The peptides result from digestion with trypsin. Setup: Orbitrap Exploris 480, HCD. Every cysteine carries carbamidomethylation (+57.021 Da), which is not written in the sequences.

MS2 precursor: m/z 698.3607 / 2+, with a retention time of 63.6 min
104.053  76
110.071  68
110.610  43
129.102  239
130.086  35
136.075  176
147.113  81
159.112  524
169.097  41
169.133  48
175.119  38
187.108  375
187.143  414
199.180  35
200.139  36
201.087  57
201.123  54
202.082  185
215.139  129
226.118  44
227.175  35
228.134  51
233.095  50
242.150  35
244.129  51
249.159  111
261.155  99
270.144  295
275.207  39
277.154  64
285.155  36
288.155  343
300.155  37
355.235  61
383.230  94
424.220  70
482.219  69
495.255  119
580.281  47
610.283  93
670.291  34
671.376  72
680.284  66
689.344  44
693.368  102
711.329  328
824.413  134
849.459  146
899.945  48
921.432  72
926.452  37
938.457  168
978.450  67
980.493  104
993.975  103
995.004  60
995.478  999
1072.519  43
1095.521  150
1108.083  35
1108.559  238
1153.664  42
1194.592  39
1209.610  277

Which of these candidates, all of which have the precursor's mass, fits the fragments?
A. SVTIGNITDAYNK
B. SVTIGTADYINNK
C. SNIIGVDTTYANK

Answer: A

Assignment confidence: almost certain, 99%
Labelled peaks: 129.102 [y1-H2O], 130.086 [y1-NH3], 136.075 [Y immonium], 147.113 [y1], 159.112 [a2], 169.097 [b2-H2O], 187.108 [b2], 187.143 [int TI-CO], 200.139 [int NI-CO], 201.123 [int VT], 215.139 [int TI], 228.134 [int NI], 244.129 [y2-NH3], 261.155 [y2], 270.144 [b3-H2O], 285.155 [int IGN], 288.155 [b3], 383.230 [b4-H2O], 424.220 [y3], 495.255 [y4], 610.283 [y5], 711.329 [y6], 824.413 [y7], 921.432 [y8-NH3], 938.457 [y8], 978.450 [y9-NH3], 995.478 [y9], 1108.559 [y10], 1209.610 [y11]